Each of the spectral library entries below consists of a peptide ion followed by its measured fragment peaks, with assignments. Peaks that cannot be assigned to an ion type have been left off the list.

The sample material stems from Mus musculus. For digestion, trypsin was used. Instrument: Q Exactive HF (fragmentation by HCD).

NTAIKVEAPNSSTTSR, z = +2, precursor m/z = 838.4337
175.119 26 y1
198.087 9 b2-18
216.098 100 b2
259.141 20 a3
269.123 16 b3-18
287.135 95 b3
372.222 8 a4
400.218 47 b4
627.384 33 b6
638.825 26 y12^2
756.426 17 b7
829.914 17 precursor-17^2
849.405 77 y8
920.444 66 y9
1049.484 88 y10
1148.552 97 y11
1276.651 57 y12
1389.722 16 y13
Assignment confidence: 99%